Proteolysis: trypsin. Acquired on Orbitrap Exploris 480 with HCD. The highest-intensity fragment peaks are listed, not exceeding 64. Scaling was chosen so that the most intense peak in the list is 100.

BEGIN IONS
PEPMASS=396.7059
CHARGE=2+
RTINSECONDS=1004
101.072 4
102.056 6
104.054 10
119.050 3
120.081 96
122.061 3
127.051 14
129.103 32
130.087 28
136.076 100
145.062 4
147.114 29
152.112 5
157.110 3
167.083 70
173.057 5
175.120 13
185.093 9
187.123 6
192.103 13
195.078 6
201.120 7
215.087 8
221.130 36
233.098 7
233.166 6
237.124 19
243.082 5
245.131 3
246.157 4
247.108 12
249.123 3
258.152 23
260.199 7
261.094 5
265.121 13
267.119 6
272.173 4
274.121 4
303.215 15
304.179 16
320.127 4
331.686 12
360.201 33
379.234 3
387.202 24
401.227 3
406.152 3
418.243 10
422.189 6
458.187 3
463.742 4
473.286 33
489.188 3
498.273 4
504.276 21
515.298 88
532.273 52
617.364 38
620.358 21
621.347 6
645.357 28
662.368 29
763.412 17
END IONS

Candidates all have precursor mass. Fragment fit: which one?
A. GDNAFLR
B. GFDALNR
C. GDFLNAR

Answer: C

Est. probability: 0.95
Annotation:
m/z 120.081: immonium F
m/z 145.062: a2
m/z 157.110: y1-18
m/z 173.057: b2
m/z 175.120: y1
m/z 246.157: y2
m/z 320.127: b3
m/z 360.201: y3
m/z 473.286: y4
m/z 620.358: y5
Another precursor seems to contribute: EMYTFPDRK (3+), giving y1 147.114, b2 261.094, y2 303.215, y3 418.243, y4 515.298, y5 662.368, y6 763.412